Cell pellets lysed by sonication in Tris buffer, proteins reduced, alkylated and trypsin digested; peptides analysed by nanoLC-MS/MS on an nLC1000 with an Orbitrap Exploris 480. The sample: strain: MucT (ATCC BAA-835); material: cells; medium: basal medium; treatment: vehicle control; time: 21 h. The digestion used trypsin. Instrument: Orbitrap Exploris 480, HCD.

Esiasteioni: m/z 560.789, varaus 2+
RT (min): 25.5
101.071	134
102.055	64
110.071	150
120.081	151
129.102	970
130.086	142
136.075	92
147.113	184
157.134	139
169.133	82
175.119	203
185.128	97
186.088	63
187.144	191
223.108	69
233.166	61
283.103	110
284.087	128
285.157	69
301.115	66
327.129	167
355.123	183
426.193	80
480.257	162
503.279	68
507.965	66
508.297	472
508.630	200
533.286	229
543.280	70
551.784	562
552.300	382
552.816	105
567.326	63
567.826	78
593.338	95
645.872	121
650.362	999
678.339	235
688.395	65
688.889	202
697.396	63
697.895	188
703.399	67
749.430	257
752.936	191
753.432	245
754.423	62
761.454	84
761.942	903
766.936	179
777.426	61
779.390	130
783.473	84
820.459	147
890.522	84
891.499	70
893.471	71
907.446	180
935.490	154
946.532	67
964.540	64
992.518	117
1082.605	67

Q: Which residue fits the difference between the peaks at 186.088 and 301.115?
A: Subtraction gives 115.027, which matches the residue mass of aspartate (D) (115.027).

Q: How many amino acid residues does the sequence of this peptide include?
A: 11 residues long.

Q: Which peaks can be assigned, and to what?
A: 175.119 is y1 +R | 480.257 is y4 +SFA | 593.338 is y5 +L | 650.362 is y6 +G | 749.430 is y7 +V | 820.459 is y8 +A | 935.490 is y9 +D | 992.518 is y10 +G | 186.088 is b2 +QG | 301.115 is b3 +D | 283.103 is b3-H2O | 284.087 is b3-NH3 | 355.123 is b4-NH3 | 101.071 is a1 | 551.784 is precursor-H2O²⁺ | 120.081 is immonium F

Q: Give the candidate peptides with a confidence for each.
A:
1. QGDAVGLSFAR [0.99]